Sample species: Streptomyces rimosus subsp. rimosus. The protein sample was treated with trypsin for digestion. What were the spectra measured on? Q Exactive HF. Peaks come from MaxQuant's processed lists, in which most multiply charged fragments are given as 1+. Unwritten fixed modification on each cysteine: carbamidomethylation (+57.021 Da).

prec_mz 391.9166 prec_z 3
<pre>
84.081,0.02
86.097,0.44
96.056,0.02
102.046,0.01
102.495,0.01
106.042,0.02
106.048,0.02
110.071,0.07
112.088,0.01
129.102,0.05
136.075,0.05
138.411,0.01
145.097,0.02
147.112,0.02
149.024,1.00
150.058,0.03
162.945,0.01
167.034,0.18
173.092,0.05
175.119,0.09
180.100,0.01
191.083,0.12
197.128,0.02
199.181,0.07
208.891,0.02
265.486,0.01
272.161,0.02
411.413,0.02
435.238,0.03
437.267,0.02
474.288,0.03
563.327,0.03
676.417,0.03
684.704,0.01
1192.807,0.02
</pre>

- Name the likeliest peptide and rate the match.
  {"LITAVIKPYR": "99%"}

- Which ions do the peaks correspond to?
  84.08 is immonium K-NH3; 86.10 is immonium L/I; 112.09 is immonium R-NH3; 136.08 is immonium Y; 175.12 is y1; 199.18 is a2; 272.16 is int(TAV); 435.24 is y3; 474.29 is y8++; 563.33 is y4; 676.42 is y5

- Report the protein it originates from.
  Nitrogen regulatory protein P-II (glnB, A0ABY3Z2K7), residues 3 to 12.

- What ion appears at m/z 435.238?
  m/z 435.238 corresponds to y3, i.e. the last 3 residues (PYR), charge 1+.

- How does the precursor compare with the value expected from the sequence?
  -0.1 ppm, based on a calculated m/z of 391.9167.

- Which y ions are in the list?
  y1, y3, y4, y5 and y8.